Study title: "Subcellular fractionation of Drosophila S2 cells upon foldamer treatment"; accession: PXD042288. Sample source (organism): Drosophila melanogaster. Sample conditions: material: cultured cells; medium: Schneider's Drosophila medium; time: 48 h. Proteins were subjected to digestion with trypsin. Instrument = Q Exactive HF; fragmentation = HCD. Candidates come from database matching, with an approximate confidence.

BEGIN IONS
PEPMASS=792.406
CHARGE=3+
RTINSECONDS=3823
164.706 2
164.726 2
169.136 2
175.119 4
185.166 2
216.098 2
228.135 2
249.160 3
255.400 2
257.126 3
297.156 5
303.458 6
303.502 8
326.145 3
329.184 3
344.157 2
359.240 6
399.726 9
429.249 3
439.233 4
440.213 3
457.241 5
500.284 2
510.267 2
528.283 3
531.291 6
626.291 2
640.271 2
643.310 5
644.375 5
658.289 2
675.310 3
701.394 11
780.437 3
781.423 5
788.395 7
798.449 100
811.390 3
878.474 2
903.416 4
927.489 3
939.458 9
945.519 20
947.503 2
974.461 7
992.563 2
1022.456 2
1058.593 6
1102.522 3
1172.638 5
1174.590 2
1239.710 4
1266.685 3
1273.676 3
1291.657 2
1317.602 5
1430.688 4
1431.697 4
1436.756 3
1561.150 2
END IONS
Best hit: AGQSLADPAQYTNLFPGLGDALR
ID confidence: 99%
Modifications: none
Backbone bonds with an ion: 17 of 22
Species: Drosophila melanogaster
Neutral mass: 2374.196 Da
Order taken from the database: A1-Q3, P8-A9, G19-D20, A21-L22
Peaks accounted for: y(8) 798.449; y(9) 945.519; y(7) 701.394; b(10) 939.458; y(8)++ 399.726; y(10) 1058.593; y(3) 359.240; y(5) 531.291; b(13) 1317.602; b(7) 643.310; y(6) 644.375; y(11) 1172.638; int(PAQ) 297.156; b(5) 457.241; y(8)-NH3 781.423; y(1) 175.119; b(14) 13C 1431.697; b(5)-H2O 439.233; b(14) 1430.688; b(11) 1102.522; b(9) 811.390; y(12) 1273.676; b(4)-H2O 326.145; a(5) 429.249; y(13) 1436.756; b(6) 528.283; y(8)-H2O 780.437; y(9)-H2O 927.489; int(QSL) 329.184; b(3) 257.126; int(PAQYTN) 675.310; b(5)-NH3 440.213; int(QS) 216.098; b(6)-H2O 510.267; b(4) 344.157; a(6) 500.284; int(NL) 228.135